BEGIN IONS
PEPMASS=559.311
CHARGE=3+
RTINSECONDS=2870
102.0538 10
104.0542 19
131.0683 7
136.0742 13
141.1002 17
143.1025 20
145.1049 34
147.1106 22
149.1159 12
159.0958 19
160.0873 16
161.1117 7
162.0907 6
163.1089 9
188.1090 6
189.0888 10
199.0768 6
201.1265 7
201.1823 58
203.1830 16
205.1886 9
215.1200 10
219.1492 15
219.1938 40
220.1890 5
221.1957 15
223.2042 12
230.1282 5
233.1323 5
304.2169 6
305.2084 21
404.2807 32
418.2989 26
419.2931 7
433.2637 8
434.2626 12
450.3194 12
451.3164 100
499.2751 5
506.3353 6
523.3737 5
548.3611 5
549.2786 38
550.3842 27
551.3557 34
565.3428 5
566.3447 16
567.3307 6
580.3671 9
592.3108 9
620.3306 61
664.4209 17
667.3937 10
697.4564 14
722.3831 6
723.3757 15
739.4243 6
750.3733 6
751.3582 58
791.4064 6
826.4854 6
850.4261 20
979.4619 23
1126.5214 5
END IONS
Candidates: {"[+304.2054]-EDAMVEFVK[+304.2054]": "99%"}
Modifications: an iTRAQ 8-plex tag on the N-terminus and an iTRAQ 8-plex tag on K9
Chemical formula: C61[13C]14H122N16[15N]2O22S
Explained intensity: 36%
Bond coverage: 8 of 8
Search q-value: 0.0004
Protein match: Golgi resident protein GCP60 (ACBD3, Q9H3P7)
Annotation:
451.3164,y1
550.3842,y2
697.4564,y3
826.4854,y4
434.2626,b1
549.2786,b2
620.3306,b3
751.3582,b4
850.4261,b5
979.4619,b6
1126.5214,b7
102.0538,imm. E
104.0542,imm. M

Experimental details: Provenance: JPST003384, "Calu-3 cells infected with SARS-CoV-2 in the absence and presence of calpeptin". Sample from Homo sapiens. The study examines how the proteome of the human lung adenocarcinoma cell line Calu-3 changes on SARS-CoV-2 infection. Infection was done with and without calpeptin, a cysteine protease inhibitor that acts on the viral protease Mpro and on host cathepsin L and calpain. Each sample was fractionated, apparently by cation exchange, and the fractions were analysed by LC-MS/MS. Recorded for this sample: strain: Calu-3; material: cells. The digesting enzyme was trypsin. For these measurements the instrument was TripleTOF 5600.